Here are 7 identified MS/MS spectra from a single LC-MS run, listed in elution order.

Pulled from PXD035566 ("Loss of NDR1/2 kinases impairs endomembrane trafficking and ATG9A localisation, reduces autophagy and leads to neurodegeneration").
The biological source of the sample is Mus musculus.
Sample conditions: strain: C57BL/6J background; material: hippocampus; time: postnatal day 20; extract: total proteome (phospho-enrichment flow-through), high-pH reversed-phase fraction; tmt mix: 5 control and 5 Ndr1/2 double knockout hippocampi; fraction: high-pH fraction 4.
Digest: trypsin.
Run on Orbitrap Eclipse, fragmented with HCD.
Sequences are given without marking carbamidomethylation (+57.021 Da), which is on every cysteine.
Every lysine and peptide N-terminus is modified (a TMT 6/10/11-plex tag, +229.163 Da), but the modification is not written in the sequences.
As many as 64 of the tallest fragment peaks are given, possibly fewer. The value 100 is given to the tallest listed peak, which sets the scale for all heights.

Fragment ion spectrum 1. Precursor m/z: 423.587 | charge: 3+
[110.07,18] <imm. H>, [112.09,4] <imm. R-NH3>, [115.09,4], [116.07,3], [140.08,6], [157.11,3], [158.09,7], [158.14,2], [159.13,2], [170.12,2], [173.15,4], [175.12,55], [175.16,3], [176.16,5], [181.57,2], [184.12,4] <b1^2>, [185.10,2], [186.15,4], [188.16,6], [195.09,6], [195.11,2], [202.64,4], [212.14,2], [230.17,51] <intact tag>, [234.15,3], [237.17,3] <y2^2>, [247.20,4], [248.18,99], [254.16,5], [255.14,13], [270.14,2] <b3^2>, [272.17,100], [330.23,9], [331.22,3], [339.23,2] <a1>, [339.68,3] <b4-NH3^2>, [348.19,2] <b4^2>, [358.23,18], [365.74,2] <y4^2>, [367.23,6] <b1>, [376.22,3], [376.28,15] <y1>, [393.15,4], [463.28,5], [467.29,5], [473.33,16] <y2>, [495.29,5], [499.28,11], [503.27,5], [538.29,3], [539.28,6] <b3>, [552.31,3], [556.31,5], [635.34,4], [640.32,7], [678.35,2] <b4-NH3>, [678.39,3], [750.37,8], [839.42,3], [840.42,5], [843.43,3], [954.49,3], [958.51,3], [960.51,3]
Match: HGDRTPK
Reliability: fairly confident, 90%
Monoisotopic mass: 1267.7403 Da | Explained intensity: 23% | Stretches of unproven order: G2-D3

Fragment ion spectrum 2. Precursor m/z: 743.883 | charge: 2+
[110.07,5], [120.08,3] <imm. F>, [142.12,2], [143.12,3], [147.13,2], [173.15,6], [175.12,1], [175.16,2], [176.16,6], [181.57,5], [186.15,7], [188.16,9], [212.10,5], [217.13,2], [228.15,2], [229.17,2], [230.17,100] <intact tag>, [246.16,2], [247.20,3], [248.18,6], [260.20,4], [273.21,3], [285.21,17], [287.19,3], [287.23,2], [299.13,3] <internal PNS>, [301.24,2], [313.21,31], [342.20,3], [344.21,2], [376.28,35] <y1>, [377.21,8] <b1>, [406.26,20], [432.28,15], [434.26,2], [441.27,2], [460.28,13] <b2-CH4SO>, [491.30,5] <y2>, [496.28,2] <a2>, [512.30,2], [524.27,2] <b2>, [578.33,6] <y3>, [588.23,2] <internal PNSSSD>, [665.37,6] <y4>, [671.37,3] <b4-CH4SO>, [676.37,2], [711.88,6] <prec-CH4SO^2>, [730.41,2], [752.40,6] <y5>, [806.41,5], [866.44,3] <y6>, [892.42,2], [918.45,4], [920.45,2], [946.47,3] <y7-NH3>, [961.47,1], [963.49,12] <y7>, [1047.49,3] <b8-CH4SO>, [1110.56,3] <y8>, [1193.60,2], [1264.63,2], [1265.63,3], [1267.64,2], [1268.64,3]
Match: M(+15.99)FPNSSSDK
Reliability: confident, 99%
Monoisotopic mass: 1485.7539 Da | Explained intensity: 52% | From protein: SLIT-ROBO Rho GTPase-activating protein 3 (Srgap3, Q812A2) | Stretches of unproven order: none

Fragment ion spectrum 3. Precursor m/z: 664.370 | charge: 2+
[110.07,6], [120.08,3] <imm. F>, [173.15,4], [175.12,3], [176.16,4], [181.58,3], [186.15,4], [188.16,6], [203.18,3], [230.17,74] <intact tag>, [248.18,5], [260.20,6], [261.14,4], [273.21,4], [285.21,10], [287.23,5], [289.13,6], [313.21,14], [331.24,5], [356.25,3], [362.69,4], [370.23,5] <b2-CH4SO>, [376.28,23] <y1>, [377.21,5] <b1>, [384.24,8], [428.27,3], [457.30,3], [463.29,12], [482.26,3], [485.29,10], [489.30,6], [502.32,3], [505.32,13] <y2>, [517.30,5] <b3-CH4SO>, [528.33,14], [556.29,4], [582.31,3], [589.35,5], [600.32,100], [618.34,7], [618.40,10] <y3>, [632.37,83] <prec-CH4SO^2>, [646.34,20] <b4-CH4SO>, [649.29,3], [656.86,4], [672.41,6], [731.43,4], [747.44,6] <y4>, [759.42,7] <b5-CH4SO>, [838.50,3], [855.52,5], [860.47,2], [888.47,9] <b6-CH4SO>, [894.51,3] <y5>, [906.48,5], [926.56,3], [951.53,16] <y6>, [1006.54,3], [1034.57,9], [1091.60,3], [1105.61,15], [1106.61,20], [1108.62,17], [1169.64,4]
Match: M(+15.99)GFEIEK
Reliability: fairly confident, 90%
Monoisotopic mass: 1326.7259 Da | Explained intensity: 42% | From protein: Ataxin-10 (Atxn10, P28658) | Stretches of unproven order: none

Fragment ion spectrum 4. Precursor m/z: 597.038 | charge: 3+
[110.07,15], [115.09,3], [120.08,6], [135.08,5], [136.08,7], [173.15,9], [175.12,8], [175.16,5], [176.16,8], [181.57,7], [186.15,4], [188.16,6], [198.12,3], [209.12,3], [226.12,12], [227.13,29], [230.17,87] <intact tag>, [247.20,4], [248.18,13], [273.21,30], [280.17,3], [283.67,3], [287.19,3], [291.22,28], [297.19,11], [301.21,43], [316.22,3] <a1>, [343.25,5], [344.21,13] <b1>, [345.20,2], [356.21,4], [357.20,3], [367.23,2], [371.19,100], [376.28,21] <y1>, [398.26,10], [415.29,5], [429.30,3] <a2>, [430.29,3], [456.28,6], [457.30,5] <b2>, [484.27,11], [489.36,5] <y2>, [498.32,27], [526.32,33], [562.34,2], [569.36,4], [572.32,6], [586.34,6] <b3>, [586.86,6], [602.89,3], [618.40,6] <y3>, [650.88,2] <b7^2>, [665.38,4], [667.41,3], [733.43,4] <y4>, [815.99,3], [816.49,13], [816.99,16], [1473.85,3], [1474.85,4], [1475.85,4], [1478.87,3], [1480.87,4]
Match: NIEIKDELK
Reliability: fairly confident, 90%
Monoisotopic mass: 1788.0965 Da | Explained intensity: 22% | From protein: UPF0461 protein C5orf24 homolog (Q80X32) | Stretches of unproven order: I4-K5

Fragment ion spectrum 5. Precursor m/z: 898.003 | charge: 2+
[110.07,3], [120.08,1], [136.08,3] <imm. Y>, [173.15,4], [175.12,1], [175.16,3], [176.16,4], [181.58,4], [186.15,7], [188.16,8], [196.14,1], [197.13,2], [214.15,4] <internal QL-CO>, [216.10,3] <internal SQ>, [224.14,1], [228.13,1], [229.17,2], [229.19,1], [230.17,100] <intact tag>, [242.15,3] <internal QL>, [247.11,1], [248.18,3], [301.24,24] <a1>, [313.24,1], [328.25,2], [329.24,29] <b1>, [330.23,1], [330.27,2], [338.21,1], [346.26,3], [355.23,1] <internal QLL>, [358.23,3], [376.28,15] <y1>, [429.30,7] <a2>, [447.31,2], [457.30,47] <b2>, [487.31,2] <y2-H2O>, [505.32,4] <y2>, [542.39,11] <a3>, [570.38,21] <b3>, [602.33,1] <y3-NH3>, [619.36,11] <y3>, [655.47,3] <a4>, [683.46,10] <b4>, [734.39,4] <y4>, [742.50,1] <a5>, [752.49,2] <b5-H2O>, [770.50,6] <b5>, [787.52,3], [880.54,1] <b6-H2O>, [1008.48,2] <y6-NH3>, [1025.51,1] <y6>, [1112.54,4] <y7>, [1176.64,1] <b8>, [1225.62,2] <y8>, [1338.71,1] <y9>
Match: VQLLSQYDNEK
Reliability: confident, 99%
Monoisotopic mass: 1793.9929 Da | Explained intensity: 83% | From protein: Formin-like protein 1 (Fmnl1, Q9JL26) | Stretches of unproven order: Q6-Y7

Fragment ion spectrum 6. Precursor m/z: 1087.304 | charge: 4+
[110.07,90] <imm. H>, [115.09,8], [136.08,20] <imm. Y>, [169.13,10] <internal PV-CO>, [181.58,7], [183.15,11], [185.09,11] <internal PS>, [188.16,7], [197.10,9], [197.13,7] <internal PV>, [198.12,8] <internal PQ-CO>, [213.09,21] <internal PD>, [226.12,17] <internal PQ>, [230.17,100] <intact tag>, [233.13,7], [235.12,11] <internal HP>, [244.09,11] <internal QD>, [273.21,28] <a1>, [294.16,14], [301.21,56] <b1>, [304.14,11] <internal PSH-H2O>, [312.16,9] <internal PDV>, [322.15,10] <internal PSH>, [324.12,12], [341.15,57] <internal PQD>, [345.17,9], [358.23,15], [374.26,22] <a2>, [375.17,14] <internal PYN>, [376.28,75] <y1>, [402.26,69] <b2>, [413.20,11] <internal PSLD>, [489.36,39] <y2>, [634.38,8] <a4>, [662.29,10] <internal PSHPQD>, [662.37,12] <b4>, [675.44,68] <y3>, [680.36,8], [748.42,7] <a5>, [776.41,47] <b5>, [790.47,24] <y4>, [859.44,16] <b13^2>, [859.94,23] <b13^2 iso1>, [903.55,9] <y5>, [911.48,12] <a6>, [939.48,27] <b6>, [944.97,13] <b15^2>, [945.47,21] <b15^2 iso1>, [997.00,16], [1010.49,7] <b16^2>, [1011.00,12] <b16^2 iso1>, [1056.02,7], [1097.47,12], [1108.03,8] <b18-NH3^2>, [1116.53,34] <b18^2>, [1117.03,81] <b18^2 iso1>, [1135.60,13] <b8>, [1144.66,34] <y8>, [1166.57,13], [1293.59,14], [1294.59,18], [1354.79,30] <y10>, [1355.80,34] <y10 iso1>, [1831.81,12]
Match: ATPYNYPVPVRDDGNMPDVPSHPQDPLGPSLDWLK
Reliability: confident, 99%
Monoisotopic mass: 4345.1883 Da | Explained intensity: 86% | From protein: NADH dehydrogenase [ubiquinone] 1 alpha subcomplex subunit 3 (Ndufa3, Q9CQ91) | Stretches of unproven order: P3-Y4, P7-V8, P9-D13, G14-N15, P17-D18, V19-D25, P26-L27, G28-S30

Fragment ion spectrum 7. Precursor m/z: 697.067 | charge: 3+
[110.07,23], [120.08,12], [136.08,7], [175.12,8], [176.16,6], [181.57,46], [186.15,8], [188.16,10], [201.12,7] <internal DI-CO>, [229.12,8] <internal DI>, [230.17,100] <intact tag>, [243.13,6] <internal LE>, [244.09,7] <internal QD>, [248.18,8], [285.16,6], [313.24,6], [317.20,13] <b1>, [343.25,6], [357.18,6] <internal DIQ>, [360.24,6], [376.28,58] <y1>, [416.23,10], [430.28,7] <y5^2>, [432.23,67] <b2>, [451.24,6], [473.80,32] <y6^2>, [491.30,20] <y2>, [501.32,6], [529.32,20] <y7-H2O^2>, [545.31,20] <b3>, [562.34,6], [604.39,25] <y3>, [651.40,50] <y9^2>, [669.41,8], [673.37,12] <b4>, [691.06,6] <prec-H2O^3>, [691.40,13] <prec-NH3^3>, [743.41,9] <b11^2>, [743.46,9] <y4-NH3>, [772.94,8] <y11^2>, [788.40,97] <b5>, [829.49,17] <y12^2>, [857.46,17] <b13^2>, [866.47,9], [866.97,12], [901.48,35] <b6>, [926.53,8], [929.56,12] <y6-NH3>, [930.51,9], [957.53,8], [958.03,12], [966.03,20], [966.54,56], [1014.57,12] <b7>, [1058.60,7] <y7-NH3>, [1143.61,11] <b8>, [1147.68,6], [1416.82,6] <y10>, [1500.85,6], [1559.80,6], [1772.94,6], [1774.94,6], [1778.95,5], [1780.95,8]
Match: SDIQDLLESVRLDK
Reliability: confident, 99%
Monoisotopic mass: 2088.1832 Da | Explained intensity: 66% | From protein: Cytospin-A (Specc1l, Q2KN98) | Stretches of unproven order: V10-R11